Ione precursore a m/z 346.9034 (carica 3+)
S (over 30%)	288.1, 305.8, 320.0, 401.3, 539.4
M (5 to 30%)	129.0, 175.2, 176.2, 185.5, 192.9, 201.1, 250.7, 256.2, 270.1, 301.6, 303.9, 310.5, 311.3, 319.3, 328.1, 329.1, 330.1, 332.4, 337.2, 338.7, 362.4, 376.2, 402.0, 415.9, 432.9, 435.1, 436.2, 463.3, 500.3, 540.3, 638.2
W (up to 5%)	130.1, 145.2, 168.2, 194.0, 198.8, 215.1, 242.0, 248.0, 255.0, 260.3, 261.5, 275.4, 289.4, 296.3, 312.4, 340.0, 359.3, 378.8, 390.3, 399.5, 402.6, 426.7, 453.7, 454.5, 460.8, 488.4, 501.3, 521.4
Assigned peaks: 175.2 = y1 +R; 288.1 = y2 +L; 401.3 = y3 +L; 201.1 = y3++; 500.3 = y4 +V; 250.7 = y4++; 539.4 = b5; 638.2 = b6 +V; 320.0 = b6++; 376.2 = b7++ +L; 270.1 = b5++ or y2-H2O; 501.3 = y4 isotope; 540.3 = b5 isotope
Ranking:
#1 LKEPAVLLR: 80%
#2 LKEPAVILR: 15%
These differ only by I and L, which have the same mass.

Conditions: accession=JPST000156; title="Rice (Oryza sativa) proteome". Biological source: Oryza sativa. The sample: material: undifferentiated cultured cells; extract: tryptic digest; fraction: SCX fraction 5. Enzyme used for proteolysis: trypsin. Acquired on LTQ Orbitrap. Fragment masses are of low resolution, good to about 0.5 m/z.